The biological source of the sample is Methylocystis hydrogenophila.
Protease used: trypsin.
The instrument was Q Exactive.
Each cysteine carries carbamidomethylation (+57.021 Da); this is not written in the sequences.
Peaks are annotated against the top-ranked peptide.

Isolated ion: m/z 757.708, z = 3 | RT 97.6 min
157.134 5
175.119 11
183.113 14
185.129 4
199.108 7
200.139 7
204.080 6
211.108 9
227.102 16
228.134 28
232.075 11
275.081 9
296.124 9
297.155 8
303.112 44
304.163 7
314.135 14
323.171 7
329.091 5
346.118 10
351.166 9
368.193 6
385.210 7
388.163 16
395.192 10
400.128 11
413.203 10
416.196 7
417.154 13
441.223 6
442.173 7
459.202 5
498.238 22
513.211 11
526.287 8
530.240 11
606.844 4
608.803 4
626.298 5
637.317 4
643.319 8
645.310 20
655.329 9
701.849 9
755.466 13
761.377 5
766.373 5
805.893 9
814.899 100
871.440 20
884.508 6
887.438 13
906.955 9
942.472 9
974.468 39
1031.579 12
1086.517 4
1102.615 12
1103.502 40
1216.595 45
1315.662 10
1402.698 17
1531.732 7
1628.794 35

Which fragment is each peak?
157.134  int(AL-28)
175.119  y1
185.129  int(AL)
199.108  int(PE-28)
200.139  a2
204.080  int(CA-28)
211.108  b2-17
227.102  int(PE)
228.134  b2
232.075  int(CA)
275.081  int(NC)
296.124  int(PES-18)
303.112  int(CAA)
304.163  y2
314.135  int(PES)
346.118  int(NCA)
388.163  b3
413.203  int(PESV)
416.196  int(CAAL)
417.154  int(NCAA)
441.223  y3
442.173  b4-17
459.202  b4
498.238  y4
513.211  b5-17
526.287  int(PESVL)
530.240  b5
608.803  y10^2
626.298  b6-17
643.319  b6
645.310  y5
655.329  int(PESVLE)
701.849  y12^2
766.373  y13^2
805.893  y14-18^2
814.899  y14^2
871.440  y15^2
887.438  y7
906.955  y16^2
942.472  y17^2
974.468  y8
1103.502  y9
1216.595  y10
1315.662  y11
1402.698  y12
1531.732  y13
1628.794  y14

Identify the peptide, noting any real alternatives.
LNCAALPESVLESELFGHER
Posterior probability: 99%
Not ruled out: nothing close
Looks chimeric with: LGIQAFEPVLIEGK (2+), giving y7 755.466, y8 884.508, y9 1031.579, y10 1102.615